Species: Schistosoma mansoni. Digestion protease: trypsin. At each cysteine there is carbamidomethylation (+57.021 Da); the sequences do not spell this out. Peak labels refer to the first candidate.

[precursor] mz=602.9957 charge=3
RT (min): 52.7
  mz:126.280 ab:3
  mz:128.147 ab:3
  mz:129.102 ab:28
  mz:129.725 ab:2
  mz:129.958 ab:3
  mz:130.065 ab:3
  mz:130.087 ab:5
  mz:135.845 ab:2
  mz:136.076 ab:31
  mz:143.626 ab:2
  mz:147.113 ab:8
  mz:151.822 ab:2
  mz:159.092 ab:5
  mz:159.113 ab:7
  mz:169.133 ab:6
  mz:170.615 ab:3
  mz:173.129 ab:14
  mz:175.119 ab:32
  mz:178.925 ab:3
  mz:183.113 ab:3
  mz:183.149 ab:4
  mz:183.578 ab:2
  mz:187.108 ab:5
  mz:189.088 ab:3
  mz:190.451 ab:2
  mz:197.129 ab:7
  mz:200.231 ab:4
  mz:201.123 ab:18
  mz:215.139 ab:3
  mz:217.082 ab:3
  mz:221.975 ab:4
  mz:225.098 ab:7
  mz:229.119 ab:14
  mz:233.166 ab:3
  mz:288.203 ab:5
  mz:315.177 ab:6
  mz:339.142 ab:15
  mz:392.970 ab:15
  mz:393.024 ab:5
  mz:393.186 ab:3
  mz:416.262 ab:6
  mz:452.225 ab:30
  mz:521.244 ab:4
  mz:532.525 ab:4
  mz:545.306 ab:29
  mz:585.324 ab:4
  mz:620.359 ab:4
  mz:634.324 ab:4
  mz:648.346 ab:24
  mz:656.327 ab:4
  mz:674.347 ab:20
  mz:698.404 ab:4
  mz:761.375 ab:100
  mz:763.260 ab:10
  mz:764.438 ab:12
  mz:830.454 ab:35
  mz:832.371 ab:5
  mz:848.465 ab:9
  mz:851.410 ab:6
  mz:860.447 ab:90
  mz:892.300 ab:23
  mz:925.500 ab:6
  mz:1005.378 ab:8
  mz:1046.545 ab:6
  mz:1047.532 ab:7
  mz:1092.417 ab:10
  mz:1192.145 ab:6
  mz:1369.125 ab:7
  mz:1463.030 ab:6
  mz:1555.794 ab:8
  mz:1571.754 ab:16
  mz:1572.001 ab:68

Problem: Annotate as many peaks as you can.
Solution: 175.12 -> y1; 288.20 -> y2; 416.26 -> y3; 545.31 -> y4; 674.35 -> y5; 761.38 -> y6; 860.45 -> y7; 1046.55 -> y9; 225.10 -> b2; 339.14 -> b3; 452.23 -> b4; 648.35 -> b6; 848.47 -> b8; 830.45 -> b8-H2O; 159.11 -> int. SV-CO; 169.13 -> int. PV-CO; 173.13 -> int. LS-CO; 183.11 -> int. LS-H2O; 187.11 -> int. SV; 189.09 -> int. SE-CO; 197.13 -> int. PV; 201.12 -> int. LS; 217.08 -> int. SE

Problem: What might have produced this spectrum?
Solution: SHNLPVLSVVSEEQIR (0.99)

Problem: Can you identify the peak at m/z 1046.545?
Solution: m/z 1046.545 is labelled y9, which refers to the last 9 residues (SVVSEEQIR), charge 1+.

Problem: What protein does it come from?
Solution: LLGL domain-containing protein (A0A5K4F378), residues 1029 to 1044.